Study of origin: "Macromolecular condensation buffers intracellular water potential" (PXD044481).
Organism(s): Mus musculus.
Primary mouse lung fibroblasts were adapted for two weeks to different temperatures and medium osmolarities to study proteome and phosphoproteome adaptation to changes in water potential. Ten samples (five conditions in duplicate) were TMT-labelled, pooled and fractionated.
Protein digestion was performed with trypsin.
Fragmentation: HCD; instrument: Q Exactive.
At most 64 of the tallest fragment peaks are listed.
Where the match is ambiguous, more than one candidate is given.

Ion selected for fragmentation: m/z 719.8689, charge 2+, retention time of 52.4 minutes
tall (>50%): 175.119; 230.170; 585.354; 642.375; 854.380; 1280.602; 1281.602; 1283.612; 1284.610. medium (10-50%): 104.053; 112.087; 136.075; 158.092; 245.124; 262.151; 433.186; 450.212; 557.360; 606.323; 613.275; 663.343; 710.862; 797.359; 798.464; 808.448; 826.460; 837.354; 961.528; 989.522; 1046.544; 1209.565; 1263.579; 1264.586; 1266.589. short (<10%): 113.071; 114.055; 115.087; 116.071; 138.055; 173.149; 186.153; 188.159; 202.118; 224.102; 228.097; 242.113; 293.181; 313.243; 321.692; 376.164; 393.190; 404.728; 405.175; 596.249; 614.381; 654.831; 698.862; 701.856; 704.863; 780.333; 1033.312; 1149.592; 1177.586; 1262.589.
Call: (ac)-ANK(tmt)GPSYGMSR [confident]
PTMs: acetylation on the N-terminus and a TMT 6/10/11-plex tag on K3; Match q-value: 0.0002; Protein match: Transgelin (Tagln, P37804); Residues: 2-12; Species: Mus musculus; Measured neutral mass: 1437.723 Da; Order taken from the database: P5-S6
Peak assignments: 175.119 -> y1; 262.151 -> y2; 393.190 -> y3; 450.212 -> y4; 613.275 -> y5; 797.359 -> y7; 854.380 -> y8; 606.323 -> y9²⁺; 663.343 -> y10²⁺; 114.055 -> b1; 228.097 -> b2; 585.354 -> b3; 642.375 -> b4; 826.460 -> b6; 989.522 -> b7; 1046.544 -> b8; 1177.586 -> b9; 158.092 -> y1-NH3; 245.124 -> y2-NH3; 376.164 -> y3-NH3; 433.186 -> y4-NH3; 596.249 -> y5-NH3; 780.333 -> y7-NH3; 837.354 -> y8-NH3; 654.831 -> y10-NH3²⁺; 808.448 -> b6-H2O; 404.728 -> b6-H2O²⁺; 557.360 -> a3; 614.381 -> a4; 798.464 -> a6; 961.528 -> a7; 1149.592 -> a9; 710.862 -> prec-H2O²⁺; 224.102 -> int(GPS-H2O); 242.113 -> int(GPS); 405.175 -> int(GPSY); 104.053 -> imm(M); 112.087 -> imm(R-NH3); 136.075 -> imm(Y); 230.170 -> tag ion